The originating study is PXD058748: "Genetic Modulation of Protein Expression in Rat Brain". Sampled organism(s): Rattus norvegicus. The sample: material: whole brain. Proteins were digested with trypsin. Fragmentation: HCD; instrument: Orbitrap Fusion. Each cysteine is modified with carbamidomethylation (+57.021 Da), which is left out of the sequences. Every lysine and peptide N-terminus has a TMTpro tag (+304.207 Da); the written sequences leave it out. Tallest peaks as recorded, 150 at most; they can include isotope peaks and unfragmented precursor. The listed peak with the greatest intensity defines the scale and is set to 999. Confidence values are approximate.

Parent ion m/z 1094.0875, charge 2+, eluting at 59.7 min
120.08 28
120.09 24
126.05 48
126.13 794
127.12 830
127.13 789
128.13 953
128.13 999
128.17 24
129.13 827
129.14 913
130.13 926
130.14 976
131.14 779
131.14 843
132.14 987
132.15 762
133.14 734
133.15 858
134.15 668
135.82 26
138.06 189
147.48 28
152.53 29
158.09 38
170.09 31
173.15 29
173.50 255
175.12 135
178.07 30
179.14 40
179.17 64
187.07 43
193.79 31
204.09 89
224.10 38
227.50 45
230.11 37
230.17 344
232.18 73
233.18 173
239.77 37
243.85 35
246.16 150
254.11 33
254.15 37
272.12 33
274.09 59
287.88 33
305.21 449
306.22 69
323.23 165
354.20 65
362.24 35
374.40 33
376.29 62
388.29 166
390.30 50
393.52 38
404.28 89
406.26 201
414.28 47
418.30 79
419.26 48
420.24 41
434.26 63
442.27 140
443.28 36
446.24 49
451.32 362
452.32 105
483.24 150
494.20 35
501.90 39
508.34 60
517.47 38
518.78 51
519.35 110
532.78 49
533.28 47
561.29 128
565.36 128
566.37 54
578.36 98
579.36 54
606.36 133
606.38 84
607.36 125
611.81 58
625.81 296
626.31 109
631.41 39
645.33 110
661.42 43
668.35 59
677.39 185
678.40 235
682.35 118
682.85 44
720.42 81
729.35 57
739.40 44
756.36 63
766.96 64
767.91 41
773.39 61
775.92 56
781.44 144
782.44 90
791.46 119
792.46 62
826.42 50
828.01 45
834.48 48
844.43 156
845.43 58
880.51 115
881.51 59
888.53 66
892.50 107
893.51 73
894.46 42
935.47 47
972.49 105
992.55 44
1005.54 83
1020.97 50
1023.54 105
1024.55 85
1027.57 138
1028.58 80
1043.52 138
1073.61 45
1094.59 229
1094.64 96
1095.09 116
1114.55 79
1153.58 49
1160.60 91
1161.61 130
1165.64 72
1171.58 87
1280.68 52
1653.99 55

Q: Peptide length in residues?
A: 14 amino acid residues.

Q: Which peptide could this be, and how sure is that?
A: TLSNATMHFVSENK (confidence 99%)

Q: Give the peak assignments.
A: 128.13 [reporter ion], 132.14 [reporter ion], 130.14 [reporter ion], 128.13 [reporter ion], 130.13 [reporter ion], 129.14 [reporter ion], 133.15 [reporter ion], 131.14 [reporter ion], 127.12 [reporter ion], 129.13 [reporter ion], 126.13 [reporter ion], 127.13 [reporter ion], 131.14 [reporter ion], 132.15 [reporter ion], 133.14 [reporter ion], 134.15 [reporter ion], 305.21 [whole tag], 451.32 [y1], 406.26 [b1], 781.44 [y4], 1027.57 [y6], 1161.61 [b8 13C], 565.36 [y2], 791.46 [b5], 880.51 [y5], 519.35 [b2], 645.33 [b9-H2O^2+], 892.50 [b6], 452.32 [y1 13C], 1023.54 [b7], 1160.60 [b8], 782.44 [y4 13C], 1024.55 [b7 13C], 606.38 [b3], 1005.54 [b7-H2O], 720.42 [b4], 1028.58 [y6 13C], 893.51 [b6 13C], 306.22 [whole tag 13C], 792.46 [b5 13C], 881.51 [y5 13C], 566.37 [y2 13C], 120.08 [imm. F]

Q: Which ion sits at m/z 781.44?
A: The peak at m/z 781.44 is y4: the last 4 residues (SENK), charge 1+.

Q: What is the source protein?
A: CYFIP related Rac1 interactor A (Cyria, A6HAQ2), residues 199 to 212.

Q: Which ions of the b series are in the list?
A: b1, b2, b3, b4, b5, b6, b7 and b8.

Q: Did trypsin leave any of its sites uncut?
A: No missed cleavages.